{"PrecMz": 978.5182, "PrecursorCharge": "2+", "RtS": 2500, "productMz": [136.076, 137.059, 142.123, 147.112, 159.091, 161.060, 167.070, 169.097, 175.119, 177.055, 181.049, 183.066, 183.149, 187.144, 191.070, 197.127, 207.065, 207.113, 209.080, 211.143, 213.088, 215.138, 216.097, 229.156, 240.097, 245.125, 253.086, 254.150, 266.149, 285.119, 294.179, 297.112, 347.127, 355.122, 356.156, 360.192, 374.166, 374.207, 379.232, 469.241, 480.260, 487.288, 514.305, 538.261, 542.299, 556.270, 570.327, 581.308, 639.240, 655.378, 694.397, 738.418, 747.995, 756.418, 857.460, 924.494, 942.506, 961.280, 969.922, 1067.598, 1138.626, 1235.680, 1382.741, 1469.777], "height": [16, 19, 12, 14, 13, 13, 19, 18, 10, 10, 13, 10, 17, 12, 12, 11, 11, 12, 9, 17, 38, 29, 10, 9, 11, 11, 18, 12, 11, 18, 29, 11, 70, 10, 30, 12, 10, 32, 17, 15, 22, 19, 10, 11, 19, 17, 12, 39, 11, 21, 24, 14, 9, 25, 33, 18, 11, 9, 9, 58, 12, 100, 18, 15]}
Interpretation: LTGSGASFPAPIYLTWFK
Chance of being right: 0.99
Mass error: +1.3 ppm
Share of listed intensity explained: 55%
Order not fixed by the main ion series: L1-T2, G3-A6, P11-I12
Labelled peaks: 147.112 = y1, 294.179 = y2, 480.260 = y3, 581.308 = y4, 694.397 = y5, 857.460 = y6, 1067.598 = y8, 1138.626 = y9, 1235.680 = y10, 1382.741 = y11, 1469.777 = y12, 215.138 = b2, 197.127 = b2-H2O, 254.150 = b3-H2O, 469.241 = b6-H2O, 556.270 = b7-H2O, 187.144 = a2, 169.097 = internal PA, 183.149 = internal PI-CO, 211.143 = internal PI, 216.097 = internal SGA, 266.149 = internal PAP, 374.207 = internal PIY, 379.232 = internal PAPI, 487.288 = internal PIYL, 542.299 = internal PAPIY, 655.378 = internal PAPIYL, 136.076 = imm Y, 159.091 = imm W

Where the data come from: The digest was prepared with trypsin. The instrument in this experiment was Q Exactive HF; ions were fragmented by HCD.